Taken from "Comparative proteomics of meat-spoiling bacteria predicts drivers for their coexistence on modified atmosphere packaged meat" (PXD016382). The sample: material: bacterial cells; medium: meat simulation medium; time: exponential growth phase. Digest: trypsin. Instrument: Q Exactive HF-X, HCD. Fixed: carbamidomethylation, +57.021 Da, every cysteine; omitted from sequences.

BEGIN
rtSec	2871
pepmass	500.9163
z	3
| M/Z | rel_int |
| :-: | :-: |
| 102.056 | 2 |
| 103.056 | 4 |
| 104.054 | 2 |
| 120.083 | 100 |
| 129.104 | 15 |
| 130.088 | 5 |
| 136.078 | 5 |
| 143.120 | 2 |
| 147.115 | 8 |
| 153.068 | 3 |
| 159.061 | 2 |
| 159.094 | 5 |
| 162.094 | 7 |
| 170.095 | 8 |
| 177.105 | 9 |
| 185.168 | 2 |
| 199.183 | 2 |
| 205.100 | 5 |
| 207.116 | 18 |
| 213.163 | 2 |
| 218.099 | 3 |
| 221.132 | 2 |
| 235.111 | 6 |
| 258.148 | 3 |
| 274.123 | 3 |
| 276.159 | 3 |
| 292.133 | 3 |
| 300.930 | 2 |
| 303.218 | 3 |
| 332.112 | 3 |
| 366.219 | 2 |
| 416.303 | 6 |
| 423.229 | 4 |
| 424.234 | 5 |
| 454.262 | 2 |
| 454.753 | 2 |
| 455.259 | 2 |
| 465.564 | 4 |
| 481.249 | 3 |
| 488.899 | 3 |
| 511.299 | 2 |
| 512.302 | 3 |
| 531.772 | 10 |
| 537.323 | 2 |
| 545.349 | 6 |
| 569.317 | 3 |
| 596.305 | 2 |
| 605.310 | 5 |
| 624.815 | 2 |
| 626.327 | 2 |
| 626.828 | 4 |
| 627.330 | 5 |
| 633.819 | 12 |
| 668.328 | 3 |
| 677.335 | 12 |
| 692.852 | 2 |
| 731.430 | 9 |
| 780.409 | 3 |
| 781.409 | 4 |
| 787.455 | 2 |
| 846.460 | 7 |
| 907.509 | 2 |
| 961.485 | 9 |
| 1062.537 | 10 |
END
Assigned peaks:
605.31 → y10(2+)
677.34 → y12(2+) +GS
205.10 → b2 +FG
292.13 → b3 +S
424.23 → y7-18(2+)
596.31 → y10-18(2+)
668.33 → y12-18(2+)
274.12 → b3-18
177.11 → a2
102.06 → immonium E
104.05 → immonium M
120.08 → immonium F
Candidates:
1. FGSTNEIGIFEMR, uncertain
Observed mass: 1499.727 Da